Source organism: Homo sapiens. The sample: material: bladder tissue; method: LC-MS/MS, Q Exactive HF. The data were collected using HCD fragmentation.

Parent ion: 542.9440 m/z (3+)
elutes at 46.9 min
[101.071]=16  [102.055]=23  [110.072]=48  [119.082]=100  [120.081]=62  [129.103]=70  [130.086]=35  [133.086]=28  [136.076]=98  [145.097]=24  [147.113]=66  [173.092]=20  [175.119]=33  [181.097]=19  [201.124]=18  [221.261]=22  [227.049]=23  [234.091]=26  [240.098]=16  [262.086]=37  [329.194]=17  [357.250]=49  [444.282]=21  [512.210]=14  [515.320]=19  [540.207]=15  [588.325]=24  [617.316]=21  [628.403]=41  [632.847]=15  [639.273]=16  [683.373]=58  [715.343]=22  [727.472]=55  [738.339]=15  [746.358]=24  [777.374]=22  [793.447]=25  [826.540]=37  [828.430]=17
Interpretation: TC(cam)TDEGHVVLASPLK
Conf.: near certain
Other possibilities: none close
Mods: carbamidomethylation on C2
Elemental formula: C69H115N19O24S
Precursor error: +1.1 ppm
Bonds covered: 9 of 14
Source protein: 7SK snRNA methylphosphate capping enzyme (MEPCE, Q7L2J0)
Location: 243-257
Precursor neutral mass: 1625.810 Da
Peak annotations:
ion	m/z
E immonium	102.055
H immonium	110.072
y1-H2O	129.103
y1-NH3	130.086
y1	147.113
a2	234.091
b2	262.086
y3	357.250
y4	444.282
y5	515.320
y6	628.403
y12(2+)	632.847
y13(2+)	683.373
y7	727.472
y8	826.540